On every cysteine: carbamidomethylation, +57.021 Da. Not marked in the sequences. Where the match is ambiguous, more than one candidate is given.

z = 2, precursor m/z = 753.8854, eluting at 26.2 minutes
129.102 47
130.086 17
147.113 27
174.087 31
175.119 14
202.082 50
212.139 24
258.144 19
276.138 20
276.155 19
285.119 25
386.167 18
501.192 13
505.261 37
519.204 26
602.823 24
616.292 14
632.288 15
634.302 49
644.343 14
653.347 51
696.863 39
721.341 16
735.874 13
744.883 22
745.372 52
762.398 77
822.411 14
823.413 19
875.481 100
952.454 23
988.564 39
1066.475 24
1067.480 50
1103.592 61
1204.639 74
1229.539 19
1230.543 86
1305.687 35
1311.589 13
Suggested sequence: NSTTDILKETQEK
Probability: 99%
Close rivals: none in contention
Modifications: none
Molecular formula: C62H107N17O26
Monoisotopic mass: 1505.7573 Da
Mass error: -0.7 ppm
Intensity explained: 75%
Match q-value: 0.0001
Precursor neutral mass: 1505.756 Da
Fragment assignments: 147.113 = y1+ | 276.155 = y2+ | 505.261 = y4+ | 634.302 = y5+ | 762.398 = y6+ | 875.481 = y7+ | 988.564 = y8+ | 1103.592 = y9+ | 1204.639 = y10+ | 602.823 = y10++ | 1305.687 = y11+ | 653.347 = y11++ | 696.863 = y12++ | 202.082 = b2+ | 519.204 = b5+ | 632.288 = b6+ | 745.372 = b7+ | 129.102 = y1-H2O+ | 130.086 = y1-NH3+ | 258.144 = y2-H2O+ | 616.292 = y5-H2O+ | 644.343 = y11-H2O++ | 285.119 = b3-H2O+ | 386.167 = b4-H2O+ | 501.192 = b5-H2O+ | 174.087 = a2+ | 744.883 = precursor-H2O++

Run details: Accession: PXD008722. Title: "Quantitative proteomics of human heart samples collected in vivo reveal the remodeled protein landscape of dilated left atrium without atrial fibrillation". Organism of origin: Homo sapiens. Proteins were subjected to digestion with trypsin. Instrument: Q Exactive (fragmentation by HCD).